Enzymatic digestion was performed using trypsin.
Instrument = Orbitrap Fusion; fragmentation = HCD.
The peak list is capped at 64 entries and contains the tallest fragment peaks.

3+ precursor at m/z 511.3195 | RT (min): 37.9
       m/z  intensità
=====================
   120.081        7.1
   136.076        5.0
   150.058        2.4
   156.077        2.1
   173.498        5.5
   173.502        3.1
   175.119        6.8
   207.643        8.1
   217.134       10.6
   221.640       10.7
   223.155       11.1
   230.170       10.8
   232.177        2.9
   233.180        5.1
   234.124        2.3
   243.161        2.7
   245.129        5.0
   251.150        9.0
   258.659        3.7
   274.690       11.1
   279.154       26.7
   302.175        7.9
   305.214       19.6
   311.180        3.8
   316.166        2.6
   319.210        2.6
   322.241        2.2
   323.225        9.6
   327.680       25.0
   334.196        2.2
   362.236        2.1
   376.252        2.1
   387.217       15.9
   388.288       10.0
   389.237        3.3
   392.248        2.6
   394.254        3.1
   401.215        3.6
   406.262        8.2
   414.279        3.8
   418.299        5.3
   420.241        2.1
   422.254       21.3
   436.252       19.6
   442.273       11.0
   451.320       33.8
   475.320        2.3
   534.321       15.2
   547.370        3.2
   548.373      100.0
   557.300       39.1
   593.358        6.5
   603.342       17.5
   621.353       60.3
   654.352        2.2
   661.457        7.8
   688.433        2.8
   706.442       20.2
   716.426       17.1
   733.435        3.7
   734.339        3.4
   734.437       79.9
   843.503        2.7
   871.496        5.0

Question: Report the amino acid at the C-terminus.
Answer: Lysine, K.

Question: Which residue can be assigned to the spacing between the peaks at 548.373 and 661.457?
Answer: Peak-to-peak difference 113.084; matches leucine or isoleucine (L/I), residue mass 113.084.

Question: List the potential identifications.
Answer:
1. [TMTpro]-TQSLHLPK[TMTpro], probability 0.99

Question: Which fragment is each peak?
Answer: 548.373: y2, 734.437: b4, 621.353: b3, 451.320: y1, 706.442: a4, 436.252: b5++, 305.214: tag ion, 603.342: b3-H2O, 716.426: b4-H2O, 534.321: b2, 274.690: y2++, 223.155: internal LH-CO, 251.150: internal LH, 406.262: b1, 661.457: y3, 593.358: a3, 871.496: b5, 843.503: a5

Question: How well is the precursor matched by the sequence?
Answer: Against the calculated m/z of 511.3199, the error is -0.8 ppm.